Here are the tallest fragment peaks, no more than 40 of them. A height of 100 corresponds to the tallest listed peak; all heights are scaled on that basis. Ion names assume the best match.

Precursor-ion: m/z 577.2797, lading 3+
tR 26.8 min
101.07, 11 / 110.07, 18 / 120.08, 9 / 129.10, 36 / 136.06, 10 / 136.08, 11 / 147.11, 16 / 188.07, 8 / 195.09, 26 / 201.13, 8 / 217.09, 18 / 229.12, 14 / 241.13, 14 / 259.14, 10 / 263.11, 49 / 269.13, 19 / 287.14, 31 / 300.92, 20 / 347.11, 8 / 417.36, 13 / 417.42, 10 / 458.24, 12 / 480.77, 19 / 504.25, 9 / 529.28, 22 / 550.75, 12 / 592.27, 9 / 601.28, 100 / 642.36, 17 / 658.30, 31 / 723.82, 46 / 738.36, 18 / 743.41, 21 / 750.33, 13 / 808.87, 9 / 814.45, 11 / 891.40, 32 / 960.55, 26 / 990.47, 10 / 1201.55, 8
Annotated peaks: Imm-Q at 101.07, Imm-H at 110.07, y1-H2O at 129.10, y1 at 147.11, a2 at 201.13, b2 at 229.12, y4 at 458.24, y5 at 529.28, y6 at 642.36, y7 at 743.41, y15++ at 808.87, y8 at 814.45, b11 at 1201.55
Leading candidate: IDQDDTNNATLASSHK (high)
Elemental formula: C69H112N22O30 | Calculated monoisotopic mass: 1728.7915 Da | Intensity explained: 26% | Protein: Conjugal transfer protein (KIJ12_01795, A0A9Q3SXJ9) | Position in protein: 211-226 | Organism: Leuconostoc gasicomitatum

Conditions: Digest: trypsin. Instrument = Q Exactive HF-X; fragmentation = HCD.